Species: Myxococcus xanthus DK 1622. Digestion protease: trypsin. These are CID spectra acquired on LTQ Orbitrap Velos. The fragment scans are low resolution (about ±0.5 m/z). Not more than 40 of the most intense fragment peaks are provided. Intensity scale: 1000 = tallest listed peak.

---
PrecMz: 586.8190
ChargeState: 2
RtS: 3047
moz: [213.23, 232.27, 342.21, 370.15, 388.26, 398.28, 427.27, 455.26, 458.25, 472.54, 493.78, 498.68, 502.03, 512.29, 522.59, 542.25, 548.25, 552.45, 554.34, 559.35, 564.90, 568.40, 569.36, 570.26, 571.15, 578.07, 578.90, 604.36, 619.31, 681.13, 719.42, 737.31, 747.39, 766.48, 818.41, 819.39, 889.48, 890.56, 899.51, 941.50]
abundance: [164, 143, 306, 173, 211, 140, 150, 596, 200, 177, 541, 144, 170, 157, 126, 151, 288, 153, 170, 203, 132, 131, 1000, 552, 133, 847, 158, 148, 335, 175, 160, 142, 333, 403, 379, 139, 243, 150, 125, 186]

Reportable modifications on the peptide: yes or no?
Affirmative: carbamidomethylation on C8.

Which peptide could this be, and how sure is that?
IGIAAQAC(cam)GVGR (0.90)

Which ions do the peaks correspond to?
y2 (232.27) | y4-H2O (370.15) | y4 (388.26) | a5 (398.28) | y10(2+) (502.03) | y5 (548.25) | b6 (554.34) | parent-H2O(2+) (578.07) | y6 (619.31) | y7 (747.39) | y8 (818.41) | y8+i (819.39) | y9 (889.48) | y9+i (890.56) | b10 (941.50)